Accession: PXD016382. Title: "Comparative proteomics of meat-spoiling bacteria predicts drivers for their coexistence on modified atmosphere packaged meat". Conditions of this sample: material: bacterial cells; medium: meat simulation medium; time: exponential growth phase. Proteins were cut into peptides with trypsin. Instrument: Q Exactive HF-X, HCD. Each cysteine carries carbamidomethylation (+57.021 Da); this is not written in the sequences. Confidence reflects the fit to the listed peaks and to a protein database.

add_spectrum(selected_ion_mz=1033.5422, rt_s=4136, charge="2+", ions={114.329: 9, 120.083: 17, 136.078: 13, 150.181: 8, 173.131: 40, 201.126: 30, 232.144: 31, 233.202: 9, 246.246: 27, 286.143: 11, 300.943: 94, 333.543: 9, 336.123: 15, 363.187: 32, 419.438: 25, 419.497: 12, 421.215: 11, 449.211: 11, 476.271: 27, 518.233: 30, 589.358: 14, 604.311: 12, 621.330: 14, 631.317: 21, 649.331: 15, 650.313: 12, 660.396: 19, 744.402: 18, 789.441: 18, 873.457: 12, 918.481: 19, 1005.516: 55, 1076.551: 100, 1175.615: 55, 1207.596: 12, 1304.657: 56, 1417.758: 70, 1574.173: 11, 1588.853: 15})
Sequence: TVYDGILEVASEEALLMGR (0.99)
Modifications: none; Error: +14.4 ppm; Matched intensity: 72%; Backbone bonds with an ion: 13 of 18; From protein: Cysteine synthase (cysK, A0AAW9JW30); Position in protein: 236-254; Precursor neutral mass: 2065.070 Da
Fragment matches: 136.078 imm. Y | 173.131 a(2) | 201.126 b(2) | 232.144 y(2) | 286.143 int DGI | 336.123 int YDG | 363.187 y(3) | 449.211 int YDGI | 476.271 y(4) | 518.233 b(5)-H2O | 589.358 y(5) | 621.330 a(6) | 631.317 b(6)-H2O | 649.331 b(6) | 660.396 y(6) | 744.402 b(7)-H2O | 789.441 y(7) | 873.457 b(8)-H2O | 918.481 y(8) | 1005.516 y(9) | 1076.551 y(10) | 1175.615 y(11) | 1304.657 y(12) | 1417.758 y(13)